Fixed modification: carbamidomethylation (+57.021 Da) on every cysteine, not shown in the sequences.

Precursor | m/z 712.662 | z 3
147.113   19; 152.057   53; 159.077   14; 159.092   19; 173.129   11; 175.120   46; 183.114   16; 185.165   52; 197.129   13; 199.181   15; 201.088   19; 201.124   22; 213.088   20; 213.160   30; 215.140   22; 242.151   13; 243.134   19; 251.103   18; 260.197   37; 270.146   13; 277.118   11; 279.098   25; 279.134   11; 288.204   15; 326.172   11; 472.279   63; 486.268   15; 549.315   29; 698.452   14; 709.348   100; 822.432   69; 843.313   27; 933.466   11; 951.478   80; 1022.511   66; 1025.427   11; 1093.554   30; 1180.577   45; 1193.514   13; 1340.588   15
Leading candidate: YDADSSGFISAAELCNFLR
Confidence: very strong
Modified residues: only the fixed ones | Monoisotopic mass: 2134.9630 Da | Intensity explained: 62% | Backbone bonds with an ion: 11 of 18 | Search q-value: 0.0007 | Source protein: Secretagogin (Scgn, Q91WD9) | Measured neutral mass: 2134.964 Da
Annotation:
- y1, 175.12
- y2, 288.20
- y4, 549.32
- y5, 709.35
- y6, 822.43
- y7, 951.48
- y8, 1022.51
- y9, 1093.55
- y10, 1180.58
- b2, 279.10
- b8, 843.31
- y7-H2O, 933.47
- b10-H2O, 1025.43
- a2, 251.10
- int SA, 159.08
- int IS-CO, 173.13
- int IS-H2O, 183.11
- int AE, 201.09
- int IS, 201.12
- int EL-CO, 215.14
- int EL, 243.13

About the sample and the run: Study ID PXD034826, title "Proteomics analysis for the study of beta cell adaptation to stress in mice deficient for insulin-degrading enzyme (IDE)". The sample analysed here came from Mus musculus. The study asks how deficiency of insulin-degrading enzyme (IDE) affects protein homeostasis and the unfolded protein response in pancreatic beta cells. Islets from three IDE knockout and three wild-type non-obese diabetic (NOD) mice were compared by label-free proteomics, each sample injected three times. Conditions of this sample: strain: NOD; material: pancreatic islets. The proteins underwent trypsin digestion. The mass spectrometer used for acquisition was timsTOF. Fragments with a clear isotope pattern were recalculated as singly charged ions.